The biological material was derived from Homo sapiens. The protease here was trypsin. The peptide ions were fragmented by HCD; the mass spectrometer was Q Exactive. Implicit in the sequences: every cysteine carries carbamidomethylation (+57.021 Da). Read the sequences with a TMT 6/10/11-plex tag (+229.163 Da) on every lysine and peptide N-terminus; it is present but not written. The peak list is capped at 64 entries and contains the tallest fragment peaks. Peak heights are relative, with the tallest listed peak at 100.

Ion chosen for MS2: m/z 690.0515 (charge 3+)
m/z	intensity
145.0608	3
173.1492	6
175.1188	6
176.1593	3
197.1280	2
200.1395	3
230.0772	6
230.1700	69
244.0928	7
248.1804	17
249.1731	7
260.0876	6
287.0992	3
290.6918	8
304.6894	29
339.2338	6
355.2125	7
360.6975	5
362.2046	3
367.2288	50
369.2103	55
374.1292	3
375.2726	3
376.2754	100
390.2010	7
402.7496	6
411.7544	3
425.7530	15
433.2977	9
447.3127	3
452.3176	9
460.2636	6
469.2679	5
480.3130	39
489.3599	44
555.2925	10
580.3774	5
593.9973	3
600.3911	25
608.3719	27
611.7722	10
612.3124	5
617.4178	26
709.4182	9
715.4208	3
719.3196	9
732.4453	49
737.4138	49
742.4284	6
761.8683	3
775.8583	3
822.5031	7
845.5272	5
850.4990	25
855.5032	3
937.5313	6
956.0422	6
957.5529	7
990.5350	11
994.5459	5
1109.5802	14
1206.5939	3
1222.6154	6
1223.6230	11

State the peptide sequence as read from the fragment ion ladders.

The neutral mass of the precursor (m/z 690.0515, 3+) is 2067.133 Da.

From a start of water plus a proton (19.018), the y ions read from the C-terminal end:
y1 376.2754: +357.2576 = K(+229.16)
y2 489.3599: +113.0845 = L/I
y3 617.4178: +128.0579 = Q
y4 732.4453: +115.0275 = D
y5 845.5272: +113.0819 = L/I
Gap from the last y ion to MH+: 1222.61 = a stretch of undetermined residues

b fragments, read from the N-terminus, starting with one proton (1.007):
b1 367.2288: +366.2215 = H with the terminal +229.16
b2 480.3130: +113.0842 = L/I
b3 608.3719: +128.0589 = Q
b4 737.4138: +129.0419 = E
b5 850.4990: +113.0852 = L/I
b6 937.5313: +87.0323 = S
b7 994.5459: +57.0146 = G
b8 1109.5802: +115.0343 = D
b9 1223.6230: +114.0428 = N

The matching sequence is HIQELSGDNIDQIK, which has a calculated mass of 2067.137 Da. The ladders do not distinguish L from I.

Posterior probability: 99%
Matched peaks: 376.2754 (y1); 230.1700 (cleaved tag); 369.2103 (b4^2); 367.2288 (b1); 737.4138 (b4); 732.4453 (y4); 489.3599 (y2); 480.3130 (b2); 304.6894 (b3^2); 608.3719 (b3); 617.4178 (y3); 600.3911 (y3-17); 850.4990 (b5); 425.7530 (b5^2); 1109.5802 (b8); 1223.6230 (b9); 555.2925 (b8^2); 709.4182 (a4); 452.3176 (a2); 822.5031 (a5); 244.0928 (internal DQ); 339.2338 (a1); 260.0876 (internal SGD); 230.0772 (internal DN); 937.5313 (b6); 460.2636 (b6-18^2); 994.5459 (b7); 469.2679 (b6^2); 580.3774 (a3); 360.6975 (b4-17^2); 845.5272 (y5); 612.3124 (b9^2); 287.0992 (internal GDN); 374.1292 (internal SGDN); 145.0608 (internal SG); 715.4208 (y4-17); 1206.5939 (b9-17)